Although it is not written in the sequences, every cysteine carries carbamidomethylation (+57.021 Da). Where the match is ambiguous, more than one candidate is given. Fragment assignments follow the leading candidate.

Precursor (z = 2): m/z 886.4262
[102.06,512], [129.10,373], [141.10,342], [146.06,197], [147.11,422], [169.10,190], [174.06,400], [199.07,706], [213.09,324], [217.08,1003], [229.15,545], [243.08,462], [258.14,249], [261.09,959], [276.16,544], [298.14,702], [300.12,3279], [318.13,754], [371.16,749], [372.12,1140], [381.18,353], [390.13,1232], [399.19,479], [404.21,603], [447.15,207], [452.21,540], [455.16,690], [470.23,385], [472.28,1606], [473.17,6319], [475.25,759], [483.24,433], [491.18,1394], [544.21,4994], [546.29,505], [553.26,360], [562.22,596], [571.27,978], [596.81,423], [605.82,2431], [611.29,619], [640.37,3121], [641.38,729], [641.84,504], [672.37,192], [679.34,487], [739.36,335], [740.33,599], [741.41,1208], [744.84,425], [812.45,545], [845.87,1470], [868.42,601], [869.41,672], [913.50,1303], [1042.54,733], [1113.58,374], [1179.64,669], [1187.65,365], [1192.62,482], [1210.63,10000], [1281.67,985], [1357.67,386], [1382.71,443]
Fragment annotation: y1 +K 147.11, y2 +E 276.16, y4 +PV 472.28, y6 +PA 640.37, y7 +T 741.41, y8 +A 812.45, y9 +T 913.50, y10 +E 1042.54, y11 +A 1113.58, y12 +P 1210.63, y12++ 605.82, y13 +A 1281.67, y14 +T 1382.71, b1 +(+42.01)-M 174.06, b2 +S 261.09, b3 +E 390.13, b4 +T 491.18, b5 +A 562.22, y1-H2O 129.10, y2-H2O 258.14, y12-H2O 1192.62, y12-H2O++ 596.81, b2-H2O 243.08, b3-H2O 372.12, b4-H2O 473.17, b5-H2O 544.21, a1 146.06, internal AP-CO 141.10, internal AP 169.10, internal SE-H2O 199.07, internal SE 217.08, internal PAE 298.14, internal SET-H2O 300.12, internal SET 318.13, internal ETAP 399.19, internal PAETA 470.23, internal PAETAT 571.27, imm(E) 102.06
Leading candidate: (+42.01)-MSETAPAETATPAPVEK
Match probability: 99%
Not ruled out: none
Modified residues: acetylation on the N-terminus
Formula: C75H122N18O29S
Monoisotopic mass: 1770.8346 Da
Precursor error: +1.8 ppm
Share of listed intensity explained: 79%
Measured neutral mass: 1770.838 Da
Order not fixed by the main ion series: P12-A13, P14-V15

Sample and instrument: The biological source of the sample is Homo sapiens. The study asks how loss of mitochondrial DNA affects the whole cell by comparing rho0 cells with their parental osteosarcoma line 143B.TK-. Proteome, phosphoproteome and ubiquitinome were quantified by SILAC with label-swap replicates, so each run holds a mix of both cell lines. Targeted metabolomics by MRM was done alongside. Sample details: material: cells; strain: 143B.TK- and its rho0 derivative (mixed); method: SILAC labelling, Q Exactive; silac mix: rho0 cells versus parental 143B.TK- cells. Digestion: trypsin. The experiment used HCD for fragmentation.